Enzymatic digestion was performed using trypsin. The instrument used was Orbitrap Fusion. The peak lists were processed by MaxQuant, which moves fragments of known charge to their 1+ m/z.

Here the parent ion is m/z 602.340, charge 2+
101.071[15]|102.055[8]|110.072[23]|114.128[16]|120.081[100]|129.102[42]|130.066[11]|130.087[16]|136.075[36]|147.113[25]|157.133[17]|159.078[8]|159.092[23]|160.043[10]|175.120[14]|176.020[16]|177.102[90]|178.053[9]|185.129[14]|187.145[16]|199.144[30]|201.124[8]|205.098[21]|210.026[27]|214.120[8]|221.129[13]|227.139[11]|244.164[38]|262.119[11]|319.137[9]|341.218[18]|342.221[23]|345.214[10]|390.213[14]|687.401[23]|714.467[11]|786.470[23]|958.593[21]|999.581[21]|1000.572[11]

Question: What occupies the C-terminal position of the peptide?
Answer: Lysine, written K.

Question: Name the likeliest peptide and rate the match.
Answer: GFGGVVTQLTPK
Chance of being right: 0.99

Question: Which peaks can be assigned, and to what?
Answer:
101.071  Imm-Q
120.081  Imm-F
129.102  y1-H2O
130.087  y1-NH3
147.113  y1
177.102  a2
199.144  int. VV
201.124  int. VT
205.098  b2
214.120  int. GGV
227.139  y2-NH3
244.164  y2
262.119  b3
319.137  b4
345.214  y3
687.401  y6
786.470  y7
999.581  y10

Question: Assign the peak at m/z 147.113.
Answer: You are looking at y1 at m/z 147.113, which corresponds to the last residue (K), charge 1+.

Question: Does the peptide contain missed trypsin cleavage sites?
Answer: Zero.